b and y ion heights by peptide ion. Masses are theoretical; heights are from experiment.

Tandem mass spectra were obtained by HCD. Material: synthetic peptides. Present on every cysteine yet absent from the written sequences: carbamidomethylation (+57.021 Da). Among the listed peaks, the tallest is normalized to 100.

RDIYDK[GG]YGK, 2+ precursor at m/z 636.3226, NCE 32
147.113 21 y1+
204.134 62 y2+
272.135 14 b2+
367.198 35 y3+
385.219 8 b3+
453.227 2 b6++
534.759 3 b7++
548.283 16 b4+
563.270 3 b8++
609.336 30 y4+
663.310 100 b5+
724.362 6 y5+
887.426 8 y6+
905.448 38 b6+
1000.510 5 y7+
1068.511 44 b7+
1125.532 32 b8+

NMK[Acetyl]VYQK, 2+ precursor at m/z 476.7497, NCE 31
147.113 31 y1+
246.091 12 b2+
275.171 24 y2+
354.208 3 y5++
416.196 45 b3+
419.728 12 y6++
438.235 59 y3+
515.265 8 b4+
537.303 59 y4+
678.328 3 b5+
707.409 100 y5+
838.449 11 y6+

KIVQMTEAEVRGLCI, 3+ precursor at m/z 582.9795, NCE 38
132.102 100 y1+
235.160 5 b4++
242.186 21 b2+
292.133 69 y2+
341.255 26 b3+
469.313 28 b4+
600.354 21 b5+
618.339 23 y5+
671.861 21 b12++
701.401 13 b6+
717.408 54 y6+
728.403 18 b13++
830.444 15 b7+
846.450 38 y7+
901.481 10 b8+
917.487 49 y8+
1046.530 21 y9+

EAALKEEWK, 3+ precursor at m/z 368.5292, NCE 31
147.113 81 y1+
201.087 10 b2+
333.192 90 y2+
360.190 42 y5++
416.732 50 y6++
452.250 31 y7++
462.235 24 y3+
487.769 4 y8++
591.277 95 y4+
642.346 3 b6+
719.372 100 y5+
832.456 9 y6+

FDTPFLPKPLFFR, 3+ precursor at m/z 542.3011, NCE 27
175.119 2 y1+
263.103 49 b2+
340.200 12 y5++
364.150 10 b3+
404.247 2 y6++
452.774 15 y7++
461.203 4 b4+
469.256 5 y3+
509.316 16 y8++
582.340 3 y4+
582.850 15 y9++
608.271 1 b5+
631.376 100 y10++
679.393 30 y5+
681.900 88 y11++
721.356 1 b6+
739.414 63 y12++
807.488 3 y6+
904.540 55 y7+
1017.624 6 y8+
1164.693 3 y9+

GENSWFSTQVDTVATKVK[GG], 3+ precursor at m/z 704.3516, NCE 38
187.071 32 b2+
261.156 63 y1+
301.114 9 b3+
360.224 59 y2+
388.146 25 b4+
488.319 54 y3+
589.367 51 y4+
660.404 100 y5+
759.472 22 y6+
860.520 17 y7+
975.547 28 y8+
1074.615 6 y9+

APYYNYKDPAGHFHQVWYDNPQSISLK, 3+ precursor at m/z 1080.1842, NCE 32
147.113 50 y1+
169.097 90 b2+
260.197 27 y2+
332.160 70 b3+
347.229 83 y3+
460.313 30 y4+
495.224 30 b4+
547.345 50 y5+
609.267 37 b5+
762.849 7 b13++
772.330 27 b6+
772.456 87 y7+
831.378 27 b14++
857.931 20 y14++
886.499 57 y8+
895.408 47 b15++
900.425 20 b7+
931.465 20 y15++
944.942 37 b16++
1001.526 40 y9+
1015.452 90 b8+
1028.505 10 y17++
1037.982 20 b17++
1112.550 100 y19++
1119.513 13 b18++
1164.589 40 y10+
1170.064 20 y20++
1177.027 20 b19++
1234.048 50 b20++
1315.643 17 y22++
1346.604 10 b22++
1350.669 73 y11+
1372.664 17 y23++
1377.622 13 b12+
1449.737 33 y12+
1454.196 10 y24++
1524.691 13 b13+
1577.796 17 y13+
1714.855 10 y14+
1861.923 10 y15+

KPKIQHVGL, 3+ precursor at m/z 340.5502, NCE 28
132.102 49 y1+
189.123 41 y2+
226.155 28 b2+
288.192 10 y3+
354.250 1 b3+
366.729 33 b6++
397.748 16 y7++
416.264 3 b7++
425.251 23 y4+
444.774 12 b8++
446.274 100 y8++
553.309 9 y5+
595.393 2 b5+
666.393 33 y6+
732.452 11 b6+
794.488 20 y7+

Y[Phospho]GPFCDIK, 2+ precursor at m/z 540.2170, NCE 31
147.113 38 y1+
260.197 62 y2+
301.058 7 b2+
375.224 15 y3+
390.191 100 y6++
398.111 5 b3+
418.702 14 y7++
535.254 53 y4+
545.180 4 b4+
682.323 46 y5+
705.210 2 b5+
779.376 50 y6+
820.237 5 b6+
836.397 48 y7+

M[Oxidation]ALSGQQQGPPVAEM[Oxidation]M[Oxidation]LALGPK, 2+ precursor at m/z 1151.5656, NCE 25
301.187 67 y3+
860.393 67 b8+
917.415 67 b9+
985.987 33 y19++
1092.543 67 y10+
1385.717 100 y13+
1442.738 100 y14+